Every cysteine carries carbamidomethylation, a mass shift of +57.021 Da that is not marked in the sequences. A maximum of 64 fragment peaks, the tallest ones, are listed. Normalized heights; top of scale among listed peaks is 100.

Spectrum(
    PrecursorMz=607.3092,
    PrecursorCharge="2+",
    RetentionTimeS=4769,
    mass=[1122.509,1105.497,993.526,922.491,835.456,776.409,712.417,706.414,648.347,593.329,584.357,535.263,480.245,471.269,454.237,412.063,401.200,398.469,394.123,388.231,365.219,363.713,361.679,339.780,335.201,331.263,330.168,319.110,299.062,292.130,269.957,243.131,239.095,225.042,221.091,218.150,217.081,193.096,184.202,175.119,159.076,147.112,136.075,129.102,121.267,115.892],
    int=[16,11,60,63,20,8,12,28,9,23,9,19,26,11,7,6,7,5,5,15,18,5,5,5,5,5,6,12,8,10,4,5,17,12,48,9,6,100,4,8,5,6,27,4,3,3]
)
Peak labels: {"y1-H2O": 129.102, "Y immonium": 136.075, "y1": 147.112, "AS internal": 159.076, "a2": 193.096, "SE internal": 217.081, "y2": 218.150, "b2": 221.091, "b3": 292.130, "SEL internal": 330.168, "y3": 365.219, "y4": 480.245, "y5": 593.329, "y6": 706.414, "y7": 835.456, "y8": 922.491, "y9": 993.526}
Best hit: GYASELIDFAK, 99%
Molecular formula: C56H84N12O18; Monoisotopic mass: 1212.6027 Da; Intensity explained: 66%; Backbone bonds with an ion: 9 of 10; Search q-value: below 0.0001; Protein match: Uncharacterized N-acetyltransferase SAV1176 (SAV1176, Q931T2)

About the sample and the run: Taxon: Staphylococcus aureus. The peptides result from digestion with trypsin. Acquisition instrument: Orbitrap Fusion Lumos.